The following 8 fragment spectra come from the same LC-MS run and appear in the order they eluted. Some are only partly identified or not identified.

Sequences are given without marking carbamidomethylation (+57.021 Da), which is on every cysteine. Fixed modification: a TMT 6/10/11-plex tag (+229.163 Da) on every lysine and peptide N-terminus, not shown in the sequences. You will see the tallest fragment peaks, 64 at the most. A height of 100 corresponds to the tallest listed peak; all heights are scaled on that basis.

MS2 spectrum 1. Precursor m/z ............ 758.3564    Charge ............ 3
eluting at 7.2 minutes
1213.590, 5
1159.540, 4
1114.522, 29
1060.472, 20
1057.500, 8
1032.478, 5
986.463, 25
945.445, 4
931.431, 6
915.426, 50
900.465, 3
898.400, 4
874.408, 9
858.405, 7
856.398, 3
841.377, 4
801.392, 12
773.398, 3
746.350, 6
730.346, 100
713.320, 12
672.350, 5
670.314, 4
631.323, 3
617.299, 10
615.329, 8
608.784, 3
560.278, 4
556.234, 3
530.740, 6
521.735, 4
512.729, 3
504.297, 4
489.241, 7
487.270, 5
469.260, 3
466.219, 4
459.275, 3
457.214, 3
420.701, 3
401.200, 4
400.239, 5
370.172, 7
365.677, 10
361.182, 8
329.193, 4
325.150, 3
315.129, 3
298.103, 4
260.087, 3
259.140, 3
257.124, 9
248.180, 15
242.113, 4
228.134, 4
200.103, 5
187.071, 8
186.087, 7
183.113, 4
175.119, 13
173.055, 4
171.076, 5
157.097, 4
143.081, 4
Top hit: DGSP(ox)GSQGEVGAAGQP(ox)GAQGER
Est. probability: 0.70
Lower-ranked matches: -
Labelled peaks: [(143.081, "internal AA"), (157.097, "internal VG"), (171.076, "internal P(ox)G"), (175.119, "y1"), (186.087, "internal QG"), (187.071, "internal GE"), (200.103, "internal AQ"), (228.134, "internal VGA"), (242.113, "internal QP(ox)"), (257.124, "internal AGQ"), (315.129, "internal QGE"), (361.182, "y3"), (365.677, "y7++"), (370.172, "internal AGQP(ox)"), (420.701, "y8-H2O++"), (489.241, "y4"), (556.234, "internal P(ox)GAQGE"), (560.278, "y5"), (617.299, "y6"), (713.320, "y7-NH3"), (730.346, "y7"), (746.350, "b6"), (841.377, "y8-NH3"), (856.398, "b7-H2O"), (858.405, "y8"), (874.408, "b7"), (898.400, "y9-NH3"), (915.426, "y9"), (931.431, "b8"), (986.463, "y10"), (1032.478, "a9"), (1057.500, "y11"), (1060.472, "b9"), (1114.522, "y12"), (1159.540, "b10"), (1213.590, "y13")]

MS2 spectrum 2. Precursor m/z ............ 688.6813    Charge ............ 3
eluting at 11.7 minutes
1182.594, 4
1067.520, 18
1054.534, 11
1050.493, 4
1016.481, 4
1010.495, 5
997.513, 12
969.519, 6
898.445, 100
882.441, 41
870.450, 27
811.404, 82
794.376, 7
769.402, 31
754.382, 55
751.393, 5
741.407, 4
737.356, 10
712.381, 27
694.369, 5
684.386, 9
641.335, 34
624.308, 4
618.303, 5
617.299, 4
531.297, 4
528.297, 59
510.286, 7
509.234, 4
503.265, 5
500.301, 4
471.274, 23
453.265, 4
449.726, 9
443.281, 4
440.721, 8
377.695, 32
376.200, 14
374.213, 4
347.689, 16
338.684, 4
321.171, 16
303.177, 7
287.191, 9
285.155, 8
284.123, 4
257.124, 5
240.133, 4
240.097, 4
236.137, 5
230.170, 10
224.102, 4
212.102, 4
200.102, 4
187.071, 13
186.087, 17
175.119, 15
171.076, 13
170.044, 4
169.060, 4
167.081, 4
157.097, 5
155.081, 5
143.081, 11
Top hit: GPSGPSGEVGQAGP(ox)PGP(ox)AGAR
Est. probability: 0.70
Lower-ranked matches: -
Labelled peaks: [(143.081, "internal GP(ox)-CO"), (155.081, "internal GP"), (157.097, "internal VG"), (169.060, "internal GE-H2O"), (171.076, "internal GP(ox)"), (175.119, "y1"), (186.087, "internal GQ"), (187.071, "internal GE"), (200.102, "internal QA"), (230.170, "whole tag"), (257.124, "internal GQA"), (285.155, "internal VGQ"), (287.191, "b1"), (303.177, "y3"), (321.171, "y7++"), (374.213, "y4"), (377.695, "y8++"), (443.281, "a3"), (453.265, "b3-H2O"), (471.274, "b3"), (500.301, "a4"), (509.234, "internal P(ox)PGP(ox)AG"), (510.286, "b4-H2O"), (528.297, "b4"), (624.308, "y7-NH3"), (641.335, "y7"), (684.386, "a6"), (694.369, "b6-H2O"), (712.381, "b6"), (737.356, "y8-NH3"), (741.407, "a7"), (751.393, "b7-H2O"), (754.382, "y8"), (769.402, "b7"), (794.376, "y9-NH3"), (811.404, "y9"), (870.450, "a8"), (882.441, "y10"), (898.445, "b8"), (969.519, "a9"), (997.513, "b9"), (1010.495, "y11"), (1050.493, "y12-NH3"), (1054.534, "b10"), (1067.520, "y12"), (1182.594, "b11")]

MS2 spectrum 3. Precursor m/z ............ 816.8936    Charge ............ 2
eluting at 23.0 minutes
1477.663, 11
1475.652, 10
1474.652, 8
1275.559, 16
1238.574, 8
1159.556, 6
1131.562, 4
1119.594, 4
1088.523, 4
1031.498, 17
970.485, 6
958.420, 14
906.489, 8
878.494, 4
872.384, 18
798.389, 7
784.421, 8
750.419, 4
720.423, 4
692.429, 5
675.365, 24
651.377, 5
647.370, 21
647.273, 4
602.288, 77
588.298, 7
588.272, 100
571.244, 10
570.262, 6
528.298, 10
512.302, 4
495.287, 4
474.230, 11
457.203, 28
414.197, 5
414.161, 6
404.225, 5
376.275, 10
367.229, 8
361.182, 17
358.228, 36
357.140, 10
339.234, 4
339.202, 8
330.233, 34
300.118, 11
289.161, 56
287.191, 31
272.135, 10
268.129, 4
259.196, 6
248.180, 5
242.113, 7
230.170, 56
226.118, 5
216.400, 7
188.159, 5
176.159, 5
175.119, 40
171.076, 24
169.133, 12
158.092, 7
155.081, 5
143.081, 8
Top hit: GAP(ox)GFP(ox)GADGAP(ox)GER
Est. probability: 0.75
Lower-ranked matches: -
Labelled peaks: [(143.081, "internal P(ox)G-CO"), (158.092, "y1-NH3"), (171.076, "internal P(ox)G"), (175.119, "y1"), (230.170, "whole tag"), (242.113, "internal AP(ox)G"), (259.196, "a1"), (287.191, "b1"), (300.118, "internal P(ox)GE"), (330.233, "a2"), (357.140, "internal P(ox)GAD"), (358.228, "b2"), (361.182, "y3"), (414.161, "internal P(ox)GADG"), (457.203, "y4-NH3"), (474.230, "y4"), (528.298, "b4"), (602.288, "y6"), (647.370, "a5"), (675.365, "b5"), (958.420, "y10"), (1031.498, "b9"), (1088.523, "b10"), (1131.562, "a11"), (1159.556, "b11"), (1275.559, "y13")]

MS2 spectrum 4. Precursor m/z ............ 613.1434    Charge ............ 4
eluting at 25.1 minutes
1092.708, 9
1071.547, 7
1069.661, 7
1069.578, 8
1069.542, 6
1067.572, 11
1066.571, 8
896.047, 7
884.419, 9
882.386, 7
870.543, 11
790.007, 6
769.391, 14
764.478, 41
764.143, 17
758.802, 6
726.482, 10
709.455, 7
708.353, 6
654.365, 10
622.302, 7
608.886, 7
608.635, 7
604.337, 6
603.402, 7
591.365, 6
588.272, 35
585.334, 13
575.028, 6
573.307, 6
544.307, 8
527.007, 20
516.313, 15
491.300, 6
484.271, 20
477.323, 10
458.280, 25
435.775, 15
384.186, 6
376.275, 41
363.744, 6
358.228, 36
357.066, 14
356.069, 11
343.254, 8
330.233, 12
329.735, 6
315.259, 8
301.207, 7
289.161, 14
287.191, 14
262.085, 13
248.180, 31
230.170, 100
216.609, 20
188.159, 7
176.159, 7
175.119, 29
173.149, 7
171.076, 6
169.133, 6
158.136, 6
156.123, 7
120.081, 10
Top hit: AKPDEKPVGLPPKR isolated at M+1
Est. probability: 0.60
Lower-ranked matches: -
Labelled peaks: [(175.119, "y1"), (230.170, "whole tag"), (301.207, "b1"), (329.735, "b2++"), (363.744, "y4++"), (435.775, "b4++"), (527.007, "y10+++"), (575.028, "b10+++"), (608.635, "prec-NH3++++"), (608.886, "prec-NH3++++ iso1"), (709.455, "y4-NH3"), (726.482, "y4"), (790.007, "y10++"), (870.543, "b4"), (896.047, "y12++"), (1092.708, "y8")]

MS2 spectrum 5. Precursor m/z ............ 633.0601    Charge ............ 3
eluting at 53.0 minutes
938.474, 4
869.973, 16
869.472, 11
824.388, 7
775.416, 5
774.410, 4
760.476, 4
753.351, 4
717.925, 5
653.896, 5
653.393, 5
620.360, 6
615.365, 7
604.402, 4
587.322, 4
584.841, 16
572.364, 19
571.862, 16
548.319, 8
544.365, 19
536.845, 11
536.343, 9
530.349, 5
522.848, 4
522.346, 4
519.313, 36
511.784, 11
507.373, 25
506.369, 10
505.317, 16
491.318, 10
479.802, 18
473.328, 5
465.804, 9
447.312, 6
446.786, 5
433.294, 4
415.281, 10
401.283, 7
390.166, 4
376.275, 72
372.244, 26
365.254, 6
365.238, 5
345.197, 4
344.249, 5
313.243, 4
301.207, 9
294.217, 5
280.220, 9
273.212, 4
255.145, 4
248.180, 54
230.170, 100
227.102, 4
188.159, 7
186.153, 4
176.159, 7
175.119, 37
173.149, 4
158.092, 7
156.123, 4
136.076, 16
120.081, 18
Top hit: KAAYFEALPAK isolated at M+1
Est. probability: 0.99
Lower-ranked matches: -
Labelled peaks: [(120.081, "imm F"), (136.076, "imm Y"), (230.170, "whole tag"), (294.217, "b1++"), (365.254, "b3++"), (376.275, "y1"), (446.786, "b4++"), (447.312, "y2"), (544.365, "y3"), (584.841, "b6++"), (620.360, "b7++")]

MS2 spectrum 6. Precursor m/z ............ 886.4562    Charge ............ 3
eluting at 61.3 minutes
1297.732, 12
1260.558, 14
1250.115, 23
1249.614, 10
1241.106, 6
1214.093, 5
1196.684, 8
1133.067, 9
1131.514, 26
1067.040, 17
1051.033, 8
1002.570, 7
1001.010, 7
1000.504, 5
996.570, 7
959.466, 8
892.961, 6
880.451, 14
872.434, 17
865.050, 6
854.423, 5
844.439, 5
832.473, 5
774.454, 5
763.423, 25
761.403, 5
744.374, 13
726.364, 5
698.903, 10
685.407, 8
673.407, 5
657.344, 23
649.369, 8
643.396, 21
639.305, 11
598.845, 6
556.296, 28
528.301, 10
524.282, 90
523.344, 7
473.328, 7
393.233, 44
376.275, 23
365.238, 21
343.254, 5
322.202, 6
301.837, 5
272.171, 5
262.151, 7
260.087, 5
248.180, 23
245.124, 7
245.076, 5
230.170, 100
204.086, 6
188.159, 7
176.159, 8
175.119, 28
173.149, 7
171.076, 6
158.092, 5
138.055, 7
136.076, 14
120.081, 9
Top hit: YYTSQSGDEVTSLKDYVSR isolated at M+1
Est. probability: 0.99
Lower-ranked matches: -
Labelled peaks: [(136.076, "imm Y"), (158.092, "y1-NH3"), (175.119, "y1"), (230.170, "whole tag"), (245.076, "internal DE"), (245.124, "y2-NH3"), (260.087, "internal SGD"), (262.151, "y2"), (365.238, "a1"), (393.233, "b1"), (524.282, "y4"), (528.301, "a2"), (556.296, "b2"), (598.845, "y8++"), (639.305, "y5"), (649.369, "y9++"), (657.344, "b3"), (673.407, "internal SLKD"), (698.903, "y10++"), (726.364, "b4-H2O"), (744.374, "b4"), (763.423, "y11++"), (844.439, "a5"), (854.423, "b5-H2O"), (872.434, "b5"), (880.451, "prec-NH3+++"), (892.961, "y14++"), (959.466, "b6"), (996.570, "y6"), (1000.504, "y16++"), (1001.010, "b14-NH3++"), (1051.033, "y17++"), (1067.040, "b15++"), (1131.514, "b8"), (1196.684, "y8"), (1260.558, "b9"), (1297.732, "y9")]

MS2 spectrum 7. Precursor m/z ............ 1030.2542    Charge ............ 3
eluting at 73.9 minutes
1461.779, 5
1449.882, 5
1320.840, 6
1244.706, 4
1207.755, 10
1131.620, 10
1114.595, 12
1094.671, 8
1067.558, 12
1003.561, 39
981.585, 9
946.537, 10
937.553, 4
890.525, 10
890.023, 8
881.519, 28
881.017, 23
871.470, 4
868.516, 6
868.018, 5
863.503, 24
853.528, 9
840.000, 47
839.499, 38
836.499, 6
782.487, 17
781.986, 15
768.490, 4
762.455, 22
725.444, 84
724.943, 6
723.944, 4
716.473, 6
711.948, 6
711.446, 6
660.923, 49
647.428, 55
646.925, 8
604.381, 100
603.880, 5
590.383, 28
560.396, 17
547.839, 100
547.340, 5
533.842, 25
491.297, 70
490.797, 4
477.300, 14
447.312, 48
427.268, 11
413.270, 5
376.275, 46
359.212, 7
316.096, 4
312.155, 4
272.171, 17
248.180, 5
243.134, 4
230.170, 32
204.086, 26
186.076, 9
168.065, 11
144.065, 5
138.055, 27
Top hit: EKHQLIIEIDTLQGM(ox)TDSLAK isolated at M+2
Est. probability: 0.99
Lower-ranked matches: -
Labelled peaks: [(230.170, "whole tag"), (243.134, "internal IE"), (359.212, "b1"), (376.275, "y1"), (427.268, "b3++"), (447.312, "y2"), (491.297, "b4++"), (547.839, "b5++"), (560.396, "y3"), (604.381, "b6++"), (647.428, "y4"), (660.923, "b7++"), (716.473, "b2"), (725.444, "b8++"), (762.455, "y5"), (781.986, "b9++"), (782.487, "b9++ iso1"), (836.499, "b3-NH3"), (839.499, "b10++"), (840.000, "b10++ iso1"), (853.528, "b3"), (863.503, "y6"), (881.017, "b11-H2O++"), (881.519, "b11-H2O++ iso1"), (890.023, "b11++"), (890.525, "b11++ iso1"), (937.553, "b12-H2O++"), (946.537, "y7-CH4SO"), (981.585, "b4"), (1003.561, "y8-CH4SO"), (1067.558, "y8"), (1094.671, "b5"), (1131.620, "y9-CH4SO"), (1207.755, "b6"), (1244.706, "y10-CH4SO"), (1320.840, "b7"), (1449.882, "b8")]

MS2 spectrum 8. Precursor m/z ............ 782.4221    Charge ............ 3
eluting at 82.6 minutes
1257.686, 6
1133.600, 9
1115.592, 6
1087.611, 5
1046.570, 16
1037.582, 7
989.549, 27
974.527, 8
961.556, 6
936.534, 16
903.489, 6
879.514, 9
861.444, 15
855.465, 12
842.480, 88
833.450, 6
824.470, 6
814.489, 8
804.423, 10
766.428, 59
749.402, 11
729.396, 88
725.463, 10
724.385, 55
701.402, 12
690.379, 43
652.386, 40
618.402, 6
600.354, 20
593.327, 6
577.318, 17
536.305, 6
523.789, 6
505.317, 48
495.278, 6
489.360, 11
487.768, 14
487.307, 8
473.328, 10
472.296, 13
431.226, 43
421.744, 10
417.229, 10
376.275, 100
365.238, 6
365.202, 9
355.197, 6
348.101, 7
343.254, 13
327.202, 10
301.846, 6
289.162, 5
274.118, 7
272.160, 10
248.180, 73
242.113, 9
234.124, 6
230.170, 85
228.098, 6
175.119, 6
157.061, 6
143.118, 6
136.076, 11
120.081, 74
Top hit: LEQELFGSSSTGINFEK isolated at M+1
Est. probability: 0.99
Lower-ranked matches: -
Labelled peaks: [(120.081, "imm F"), (230.170, "whole tag"), (272.160, "internal TGI"), (343.254, "b1"), (376.275, "y1"), (472.296, "b2"), (487.307, "y2-H2O"), (505.317, "y2"), (600.354, "b3"), (652.386, "y3"), (701.402, "a4"), (729.396, "b4"), (749.402, "y4-NH3"), (766.428, "y4"), (814.489, "a5"), (824.470, "b5-H2O"), (842.480, "b5"), (879.514, "y5"), (936.534, "y6"), (961.556, "a6"), (989.549, "b6"), (1037.582, "y7"), (1046.570, "b7"), (1115.592, "b8-H2O"), (1133.600, "b8")]

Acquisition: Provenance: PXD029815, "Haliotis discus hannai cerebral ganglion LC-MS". Taxonomy: Haliotis discus hannai. Sample conditions: run type: fraction series; material: cerebral ganglion; time of day: 00:00 (group D) and 12:00 (group L) mixed in TMT set. The protease here was trypsin. Fragmentation by HCD; spectra measured on LTQ FT.